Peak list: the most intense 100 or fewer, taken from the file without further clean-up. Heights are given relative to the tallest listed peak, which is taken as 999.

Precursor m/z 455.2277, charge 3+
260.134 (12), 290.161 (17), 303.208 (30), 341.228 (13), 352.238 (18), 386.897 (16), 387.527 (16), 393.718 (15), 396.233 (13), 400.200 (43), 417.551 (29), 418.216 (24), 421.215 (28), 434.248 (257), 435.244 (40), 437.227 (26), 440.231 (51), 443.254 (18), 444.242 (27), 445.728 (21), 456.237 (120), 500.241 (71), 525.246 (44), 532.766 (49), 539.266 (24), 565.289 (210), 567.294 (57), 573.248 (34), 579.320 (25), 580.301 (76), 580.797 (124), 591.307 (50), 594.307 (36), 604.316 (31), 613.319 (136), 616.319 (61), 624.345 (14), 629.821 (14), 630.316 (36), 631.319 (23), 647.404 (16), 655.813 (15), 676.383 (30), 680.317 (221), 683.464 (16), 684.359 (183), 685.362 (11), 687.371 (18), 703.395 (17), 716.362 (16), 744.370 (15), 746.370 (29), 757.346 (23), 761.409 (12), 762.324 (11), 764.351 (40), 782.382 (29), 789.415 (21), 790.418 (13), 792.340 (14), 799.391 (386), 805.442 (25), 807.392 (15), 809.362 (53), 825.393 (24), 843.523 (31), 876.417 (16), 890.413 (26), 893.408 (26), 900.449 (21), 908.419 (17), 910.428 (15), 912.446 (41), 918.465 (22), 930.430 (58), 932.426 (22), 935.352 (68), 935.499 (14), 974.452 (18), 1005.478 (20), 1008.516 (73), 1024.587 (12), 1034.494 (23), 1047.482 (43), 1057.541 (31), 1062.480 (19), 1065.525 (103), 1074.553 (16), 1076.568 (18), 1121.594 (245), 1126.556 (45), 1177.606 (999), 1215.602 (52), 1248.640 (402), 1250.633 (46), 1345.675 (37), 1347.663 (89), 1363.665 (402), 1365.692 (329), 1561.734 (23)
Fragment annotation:
y2 +KR 303.208
y3 +M 434.248
y4 +M 565.289
y5 +D 680.317
y6 +E 809.362
y7 +V 908.419
y8++ +R 532.766
y9 +L 1177.606
y10 +A 1248.640
b6 684.359
b7 +D 799.391
b7++ 400.200
b8 +M 930.430
y6-NH3 792.340
y7-H2O 890.413
y8-NH3 1047.482
y9-H2O++ 580.301
y9-NH3++ 580.797
y10-NH3++ 616.319
b7-NH3 782.382
p 1363.665
internal-ALR 341.228
internal-RVED 500.241
y3 isotope 435.244
b6 isotope 685.362
Sequence: DALRVEDMMKR (confidence 99%)
Mods: none
Formula: C55H98N18O18S2
Precursor error: -9.9 ppm
Intensity explained: 58%
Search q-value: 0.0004
Source protein: Superkiller complex protein 2 (SKIC2, Q15477)
Position in protein: 758-768
Taxon: Homo sapiens
Measured neutral mass: 1362.661 Da
Order not shown by the fragments: K10-R11
Further peaks fit a co-eluting peptide: DEIERKFDKW, 3+, precursor 455.89. Ions: b7 918.465, y7 1008.516, y8 1121.594, y9 1250.633

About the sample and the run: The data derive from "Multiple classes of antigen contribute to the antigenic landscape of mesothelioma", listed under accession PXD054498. The sample was obtained from Homo sapiens. The sample: material: pleural effusion cells; clinical group: epithelioid malignant pleural mesothelioma; extract: HLA class I peptides (W6/32 immunoprecipitation). Protease treatment was omitted before the peptides were measured. Mass spectrometer: Bruker Daltonics timsTOF series.